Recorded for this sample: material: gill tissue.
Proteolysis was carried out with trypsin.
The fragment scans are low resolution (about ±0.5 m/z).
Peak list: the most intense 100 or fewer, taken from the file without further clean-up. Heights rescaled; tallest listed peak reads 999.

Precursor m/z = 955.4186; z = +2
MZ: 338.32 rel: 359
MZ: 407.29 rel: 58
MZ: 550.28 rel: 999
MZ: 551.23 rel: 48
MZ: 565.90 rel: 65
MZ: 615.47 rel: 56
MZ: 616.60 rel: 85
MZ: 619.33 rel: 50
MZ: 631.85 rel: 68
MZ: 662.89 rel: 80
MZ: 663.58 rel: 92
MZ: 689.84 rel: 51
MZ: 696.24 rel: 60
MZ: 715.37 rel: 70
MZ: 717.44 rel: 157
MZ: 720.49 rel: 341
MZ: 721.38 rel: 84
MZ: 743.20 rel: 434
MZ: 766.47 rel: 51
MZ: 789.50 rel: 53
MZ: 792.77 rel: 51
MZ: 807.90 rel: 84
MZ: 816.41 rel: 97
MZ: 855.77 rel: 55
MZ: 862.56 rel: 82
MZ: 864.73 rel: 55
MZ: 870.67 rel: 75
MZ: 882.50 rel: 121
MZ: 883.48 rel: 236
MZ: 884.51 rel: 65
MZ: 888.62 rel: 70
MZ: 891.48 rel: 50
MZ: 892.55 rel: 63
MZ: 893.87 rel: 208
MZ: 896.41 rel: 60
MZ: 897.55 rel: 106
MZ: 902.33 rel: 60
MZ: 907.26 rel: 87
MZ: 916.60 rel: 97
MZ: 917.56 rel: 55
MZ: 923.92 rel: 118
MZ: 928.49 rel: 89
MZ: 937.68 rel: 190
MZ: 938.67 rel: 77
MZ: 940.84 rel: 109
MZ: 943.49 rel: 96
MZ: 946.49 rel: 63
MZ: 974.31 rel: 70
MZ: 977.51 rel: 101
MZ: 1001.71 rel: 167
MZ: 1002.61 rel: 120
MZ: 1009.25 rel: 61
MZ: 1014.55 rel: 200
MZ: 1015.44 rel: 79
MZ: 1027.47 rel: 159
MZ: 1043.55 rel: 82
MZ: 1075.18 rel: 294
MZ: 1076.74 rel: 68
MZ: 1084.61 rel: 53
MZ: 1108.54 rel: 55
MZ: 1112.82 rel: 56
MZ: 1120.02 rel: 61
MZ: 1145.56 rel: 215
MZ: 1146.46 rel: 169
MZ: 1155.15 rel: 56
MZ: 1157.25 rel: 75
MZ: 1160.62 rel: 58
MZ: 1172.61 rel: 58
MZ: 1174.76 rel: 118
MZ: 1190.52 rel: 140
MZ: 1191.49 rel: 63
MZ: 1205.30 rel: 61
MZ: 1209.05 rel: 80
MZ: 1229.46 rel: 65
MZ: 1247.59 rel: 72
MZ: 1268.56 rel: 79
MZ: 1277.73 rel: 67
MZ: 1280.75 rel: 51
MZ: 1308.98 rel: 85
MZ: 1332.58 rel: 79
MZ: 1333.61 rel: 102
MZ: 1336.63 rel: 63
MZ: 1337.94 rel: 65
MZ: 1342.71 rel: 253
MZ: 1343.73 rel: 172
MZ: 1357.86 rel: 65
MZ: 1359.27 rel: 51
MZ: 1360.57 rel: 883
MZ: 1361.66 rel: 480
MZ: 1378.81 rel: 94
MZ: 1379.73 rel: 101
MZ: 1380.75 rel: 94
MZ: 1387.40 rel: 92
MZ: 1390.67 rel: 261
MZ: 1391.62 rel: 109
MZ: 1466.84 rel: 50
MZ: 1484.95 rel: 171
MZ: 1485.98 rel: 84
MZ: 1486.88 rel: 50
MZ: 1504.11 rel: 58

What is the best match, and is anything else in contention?
YDQLGGMMMYGIPDYR (very strong, 99%)

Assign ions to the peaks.
- y4, 550.28
- b12, 1360.57
- b12 13C, 1361.66
- y2, 338.32
- y6, 720.49
- y12, 1390.67
- b12-H2O, 1342.71
- y7, 883.48
- y9, 1145.56
- y8, 1014.55
- b12-H2O 13C, 1343.73
- y9 13C, 1146.46
- b9, 1027.47
- b10, 1190.52
- y12 13C, 1391.62
- y11, 1333.61
- y14++, 816.41
- y6 13C, 721.38
- y8 13C, 1015.44
- a12, 1332.58
- b11, 1247.59
- y7 13C, 884.51
- b11-H2O, 1229.46
- p-H2O++, 946.49
- b10 13C, 1191.49
- b8, 896.41
- b3, 407.29
- b10-H2O, 1172.61
- y4 13C, 551.23

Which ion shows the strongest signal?
m/z 550.28 is assigned as y4, that is, the last 4 residues (PDYR), charge 1+.

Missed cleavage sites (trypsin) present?
None.

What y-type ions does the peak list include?
y2, y4, y6, y7, y8, y9, y11, y12 and y14.

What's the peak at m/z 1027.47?
m/z 1027.47 is b9: the first 9 residues (YDQLGGMMM), charge 1+.